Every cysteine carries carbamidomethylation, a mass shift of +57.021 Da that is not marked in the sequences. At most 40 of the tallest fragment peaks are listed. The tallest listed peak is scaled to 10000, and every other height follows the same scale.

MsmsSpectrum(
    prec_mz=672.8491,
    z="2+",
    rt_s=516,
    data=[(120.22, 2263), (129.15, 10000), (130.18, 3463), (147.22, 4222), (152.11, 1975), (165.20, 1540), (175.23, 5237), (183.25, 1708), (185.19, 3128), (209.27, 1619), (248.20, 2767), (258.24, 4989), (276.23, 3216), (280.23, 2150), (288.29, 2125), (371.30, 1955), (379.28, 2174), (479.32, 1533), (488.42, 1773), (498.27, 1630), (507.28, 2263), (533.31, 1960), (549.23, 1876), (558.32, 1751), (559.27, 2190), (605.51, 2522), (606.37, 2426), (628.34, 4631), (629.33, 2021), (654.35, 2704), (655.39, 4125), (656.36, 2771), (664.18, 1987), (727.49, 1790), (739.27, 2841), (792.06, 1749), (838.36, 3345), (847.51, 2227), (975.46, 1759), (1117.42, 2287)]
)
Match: KVAAHVW(+3.99)SADEK (0.90)
Modifications: oxidation to kynurenine on W7; Precursor mass error: +0.2 ppm; Protein: Aldose 1-epimerase (galM, P0A9C3); Organism: Escherichia coli; Neutral mass: 1343.684 Da
Fragment annotation: 129.15: y1-H2O; 147.22: y1; 276.23: y2; 479.32: a5; 488.42: y8²⁺; 507.28: b5; 549.23: y5; 559.27: y10²⁺; 606.37: b6; 739.27: y6; 838.36: y7; 975.46: y8; 1117.42: y10

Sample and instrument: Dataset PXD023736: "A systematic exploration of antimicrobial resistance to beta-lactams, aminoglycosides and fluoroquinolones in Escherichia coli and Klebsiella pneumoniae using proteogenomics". The sample was sourced from Escherichia coli. Clinical Escherichia coli and Klebsiella pneumoniae isolates were profiled by whole genome sequencing, broth microdilution susceptibility testing and shotgun proteomics to see which antimicrobial resistance proteins can be detected by LC-MS/MS and explain resistance to beta-lactams, aminoglycosides and fluoroquinolones. Protein abundances, including porins, were compared between resistant and susceptible isolates. Experimental condition: material: cell pellet; medium: Mueller-Hinton II broth; time: overnight culture. Digestion of the proteins employed trypsin. Fragmentation: HCD; instrument: Orbitrap Fusion Lumos. Low-resolution MS/MS; allow 0.5 m/z on fragment masses.